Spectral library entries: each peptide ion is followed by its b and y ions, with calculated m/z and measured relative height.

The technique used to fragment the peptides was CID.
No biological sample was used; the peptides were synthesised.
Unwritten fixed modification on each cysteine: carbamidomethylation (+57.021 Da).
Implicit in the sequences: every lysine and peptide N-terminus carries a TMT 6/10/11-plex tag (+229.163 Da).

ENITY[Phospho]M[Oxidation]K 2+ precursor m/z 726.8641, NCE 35
359.213|160 [b1]
376.276|160 [y1]
434.198|20 [y4++]
473.256|190 [b2]
490.740|30 [y5++]
523.311|80 [y2]
547.761|20 [y6++]
586.340|210 [b3]
687.387|1000 [b4]
766.341|50 [y3]
867.388|140 [y4]
930.417|70 [b5]
980.473|80 [y5]
1077.453|100 [b6]
1094.516|130 [y6]

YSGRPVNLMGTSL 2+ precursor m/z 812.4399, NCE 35
393.234|188 [b1]
445.258|62 [b6++]
480.266|167 [b2]
502.280|229 [b7++]
508.244|62 [y5]
537.287|62 [b3]
558.822|375 [b8++]
616.327|42 [y12++]
621.328|42 [y6]
624.342|604 [b9++]
652.853|354 [b10++]
693.388|292 [b4]
703.377|1000 [b11++]
735.371|42 [y7]
746.893|958 [b12++]
790.441|271 [b5]
889.509|104 [b6]
931.492|62 [y9]
1003.552|104 [b7]
1087.593|42 [y10]
1116.636|167 [b8]
1144.614|125 [y11]
1231.646|375 [y12]
1247.677|188 [b9]
1304.698|104 [b10]
1405.746|42 [b11]

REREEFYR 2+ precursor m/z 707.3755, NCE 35
386.271|333 [b1]
465.254|190 [b5++]
485.251|333 [y3]
515.314|333 [b2]
538.788|143 [b6++]
614.293|571 [y4]
620.320|667 [b7++]
671.415|1000 [b3]
743.336|333 [y5]
800.458|190 [b4]
899.437|333 [y6]
929.500|190 [b5]
1239.632|190 [b7]

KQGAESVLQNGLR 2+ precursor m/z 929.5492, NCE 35
288.203|20 [y2]
345.224|100 [y3]
350.709|30 [y6++]
459.267|90 [y4]
530.314|270 [b6++]
543.799|20 [y10++]
579.848|350 [b7++]
587.428|900 [b1]
636.390|410 [b8++]
700.410|770 [y6]
715.487|370 [b2]
757.441|470 [b10++]
772.508|190 [b3]
785.951|790 [b11++]
799.478|170 [y7]
842.493|540 [b12++]
843.545|630 [b4]
886.510|970 [y8]
972.588|800 [b5]
1015.553|210 [y9]
1059.620|300 [b6]
1086.590|170 [y10]
1143.612|750 [y11]
1158.688|380 [b7]
1271.670|1000 [y12]
1399.831|200 [b9]
1513.874|130 [b10]
1570.895|70 [b11]
1683.979|410 [b12]

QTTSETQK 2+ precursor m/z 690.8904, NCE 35
358.229|460 [b1]
376.276|290 [y1]
459.276|180 [b2]
504.334|160 [y2]
560.324|200 [b3]
605.382|600 [y3]
647.356|230 [b4]
734.425|150 [y4]
776.399|450 [b5]
821.457|400 [y5]
877.446|140 [b6]
922.504|370 [y6]
1005.505|250 [b7]
1023.552|1000 [y7]

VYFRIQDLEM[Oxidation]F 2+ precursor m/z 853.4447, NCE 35
329.239|37 [b1]
492.302|37 [b2]
518.811|37 [b6++]
576.324|519 [b7++]
632.866|111 [b8++]
639.370|74 [b3]
670.275|74 [y5]
689.329|74 [y10++]
697.388|852 [b9++]
770.905|1000 [b10++]
795.471|37 [b4]
798.334|74 [y6]
1036.614|37 [b6]
1151.641|74 [b7]
1264.725|37 [b8]
1377.651|74 [y10]
1393.768|74 [b9]

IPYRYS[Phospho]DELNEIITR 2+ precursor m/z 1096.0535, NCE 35
343.254|100 [b1]
429.756|60 [y7++]
440.307|20 [b2]
502.335|160 [y4]
551.791|50 [y9++]
603.370|40 [b3]
631.377|190 [y5]
635.290|30 [y10++]
667.305|180 [b8++]
716.821|60 [y11++]
723.847|740 [b9++]
745.420|170 [y6]
759.471|110 [b4]
780.868|40 [b10++]
794.872|30 [y12++]
845.390|30 [b11++]
858.504|280 [y7]
876.404|670 [y13++]
901.932|250 [b12++]
922.535|170 [b5]
924.930|360 [y14++]
958.474|90 [b13++]
987.547|1000 [y8]
1102.574|190 [y9]
1204.560|420 [b7]
1269.572|60 [y10]
1333.603|100 [b8]
1446.687|80 [b9]
1560.730|20 [b10]
1588.737|40 [y12]
1689.772|40 [b11]
1751.800|100 [y13]
1802.856|30 [b12]
1848.853|150 [y14]

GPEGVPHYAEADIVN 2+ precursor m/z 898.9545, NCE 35
345.213|10 [y3]
452.248|40 [b7++]
513.287|30 [b3]
533.780|60 [b8++]
569.298|60 [b9++]
570.308|30 [b4]
633.819|110 [b10++]
642.815|20 [y12++]
660.320|20 [y6]
669.377|360 [b5]
707.336|10 [y13++]
726.852|1000 [b12++]
731.357|70 [y7]
755.862|20 [y14++]
766.430|40 [b6]
783.393|530 [b13++]
832.928|460 [b14++]
903.489|30 [b7]
1031.479|30 [y9]
1066.552|70 [b8]
1128.532|90 [y10]
1137.589|40 [b9]
1266.632|20 [b10]
1284.622|10 [y12]
1452.696|10 [b12]

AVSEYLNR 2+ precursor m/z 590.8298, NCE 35
175.119|90 [y1]
289.162|40 [y2]
301.207|350 [b1]
400.276|300 [b2]
402.246|50 [y3]
487.308|230 [b3]
565.309|1000 [y4]
616.350|990 [b4]
694.352|70 [y5]
779.414|650 [b5]
781.384|420 [y6]
880.452|390 [y7]
892.498|470 [b6]
1006.541|380 [b7]

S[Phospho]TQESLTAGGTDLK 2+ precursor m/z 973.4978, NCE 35
376.276|440 [y1]
397.169|50 [b1]
445.761|30 [y7++]
489.360|690 [y2]
498.216|20 [b2]
552.827|10 [y9++]
596.343|10 [y10++]
604.387|80 [y3]
626.275|50 [b3]
705.434|50 [y4]
724.893|20 [y12++]
755.317|170 [b4]
762.456|140 [y5]
775.417|60 [y13++]
819.477|440 [y6]
842.349|80 [b5]
890.514|280 [y7]
955.434|1000 [b6]
991.562|270 [y8]
1056.481|50 [b7]
1104.646|140 [y9]
1127.518|70 [b8]
1184.540|40 [b9]
1191.678|250 [y10]
1241.561|30 [b10]
1320.721|90 [y11]
1342.609|60 [b11]
1448.779|30 [y12]
1457.636|230 [b12]
1549.827|90 [y13]
1570.720|180 [b13]

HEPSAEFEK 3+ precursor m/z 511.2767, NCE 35
248.639|100 [b2++]
253.163|20 [y2++]
297.166|80 [b3++]
326.697|180 [y3++]
340.682|110 [b4++]
367.229|370 [b1]
376.276|860 [y1]
391.218|30 [y4++]
426.737|170 [y5++]
440.722|1000 [b6++]
470.253|50 [y6++]
496.272|430 [b2]
514.256|50 [b7++]
518.779|50 [y7++]
578.777|370 [b8++]
583.301|30 [y8++]
593.324|60 [b3]
652.387|530 [y3]
680.357|130 [b4]
751.394|130 [b5]
781.429|110 [y4]
852.466|40 [y5]
880.436|190 [b6]
1027.505|10 [b7]